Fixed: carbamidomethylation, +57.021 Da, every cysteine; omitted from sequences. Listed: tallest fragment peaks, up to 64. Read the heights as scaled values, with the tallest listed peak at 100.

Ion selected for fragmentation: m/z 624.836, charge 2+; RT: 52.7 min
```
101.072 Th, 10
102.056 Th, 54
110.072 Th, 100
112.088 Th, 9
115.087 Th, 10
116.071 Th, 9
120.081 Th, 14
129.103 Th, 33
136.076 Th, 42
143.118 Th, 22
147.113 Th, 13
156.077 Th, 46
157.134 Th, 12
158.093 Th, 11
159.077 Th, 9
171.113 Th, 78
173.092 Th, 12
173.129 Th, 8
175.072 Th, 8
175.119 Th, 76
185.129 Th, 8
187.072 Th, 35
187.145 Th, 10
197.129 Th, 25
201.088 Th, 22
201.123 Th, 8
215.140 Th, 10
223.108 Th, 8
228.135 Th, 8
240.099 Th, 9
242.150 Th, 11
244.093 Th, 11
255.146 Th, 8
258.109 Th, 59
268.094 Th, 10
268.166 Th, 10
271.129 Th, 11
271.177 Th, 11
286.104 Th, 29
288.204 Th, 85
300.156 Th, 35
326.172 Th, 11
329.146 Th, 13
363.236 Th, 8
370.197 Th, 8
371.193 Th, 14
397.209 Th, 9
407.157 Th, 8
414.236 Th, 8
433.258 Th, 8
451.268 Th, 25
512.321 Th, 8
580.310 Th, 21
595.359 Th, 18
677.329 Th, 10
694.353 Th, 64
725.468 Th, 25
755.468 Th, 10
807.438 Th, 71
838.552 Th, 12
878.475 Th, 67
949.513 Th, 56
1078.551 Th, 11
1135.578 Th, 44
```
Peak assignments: 288.204 [y2] | 171.113 [b2] | 175.119 [y1] | 807.438 [y6] | 878.475 [y7] | 694.353 [y5] | 258.109 [internal-GEA] | 949.513 [y8] | 102.056 [E immonium] | 1135.578 [y10] | 136.076 [Y immonium] | 187.072 [internal-GE] | 300.156 [b3] | 451.268 [y3] | 143.118 [a2] | 201.088 [internal-EA] | 580.310 [y4] | 371.193 [b4] | 329.146 [internal-GEAA] | 157.134 [internal-AL-28] | 173.092 [internal-EA-28] | 1078.551 [y9] | 271.177 [y2-17] | 244.093 [internal-NE] | 158.093 [y1-17] | 677.329 [y5-17] | 159.077 [internal-GE-28] | 240.099 [internal-GEA-18] | 112.088 [R-17 immonium] | 407.157 [internal-NEY] | 185.129 [internal-AL] | 433.258 [y3-18] | 228.135 [internal-LN]
Rank 1: LGEAALNEYLR (firm, 99%)
Formula: C55H89N15O18 | Share of listed intensity explained: 67% | Source protein: 10-formyltetrahydrofolate dehydrogenase (ALDH1L1, H9H007) | Species: Equus caballus | Neutral mass: 1247.657 Da | Termini: one end was not made by the enzyme | Stretches of unproven order: none

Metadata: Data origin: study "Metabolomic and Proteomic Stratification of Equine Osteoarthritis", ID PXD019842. Species sampled: Equus caballus. The peptides come from proteins digested with trypsin. The instrument in this experiment was Q Exactive.